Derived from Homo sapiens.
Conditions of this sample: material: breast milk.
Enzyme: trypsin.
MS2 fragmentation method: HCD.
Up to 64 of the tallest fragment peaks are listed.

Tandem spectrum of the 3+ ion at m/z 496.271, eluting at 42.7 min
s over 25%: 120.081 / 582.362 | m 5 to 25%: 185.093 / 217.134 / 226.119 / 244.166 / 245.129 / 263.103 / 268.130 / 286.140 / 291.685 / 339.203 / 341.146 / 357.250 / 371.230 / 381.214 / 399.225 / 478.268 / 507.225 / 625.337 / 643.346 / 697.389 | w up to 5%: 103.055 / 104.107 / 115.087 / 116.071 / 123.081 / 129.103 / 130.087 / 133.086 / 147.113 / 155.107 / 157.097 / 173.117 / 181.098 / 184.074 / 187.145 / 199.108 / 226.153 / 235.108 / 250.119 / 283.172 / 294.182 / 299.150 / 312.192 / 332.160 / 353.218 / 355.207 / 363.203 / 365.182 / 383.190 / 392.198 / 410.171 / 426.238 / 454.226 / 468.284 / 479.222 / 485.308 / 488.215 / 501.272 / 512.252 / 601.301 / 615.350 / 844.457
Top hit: SPTIPFFDPQIPK
Confidence in the match: 99%
Modifications: none
Molecular formula: C72H107N15O19
Theoretical neutral mass: 1485.7868 Da
Share of listed intensity explained: 86%
Bond coverage: 10 of 12
Protein's organism: Homo sapiens
Neutral mass: 1485.791 Da
Residues whose order the peaks leave open: S1-P2, P5-F6
Fragment annotation: imm F at 120.081, y_5+ at 582.362, int. PQ at 226.119, y_2+ at 244.166, int. PQI at 339.203, y_5++ at 291.685, b_3-H2O+ at 268.130, b_4-H2O+ at 381.214, b_4+ at 399.225, int. PFFD at 507.225, b_6+ at 643.346, y_6+ at 697.389, y_3+ at 357.250, b_3+ at 286.140, b_5-H2O+ at 478.268, int. FD at 263.103, int. PF at 245.129, int. PF-CO at 217.134, int. DPQ at 341.146, b_6-H2O+ at 625.337, a_4+ at 371.230, b_2+ at 185.093, y_7+ at 844.457, y_1-H2O+ at 129.103, int. PTI-H2O at 294.182, a_6+ at 615.350, y_1+ at 147.113, y_4-NH3+ at 468.284, y_4+ at 485.308, int. FD-CO at 235.108, a_2+ at 157.097, int. FDPQ at 488.215, int. PT-H2O at 181.098, int. PFF at 392.198, int. FFD at 410.171, y_1-NH3+ at 130.087, int. PT at 199.108, int. PTI at 312.192, y_5-NH3++ at 283.172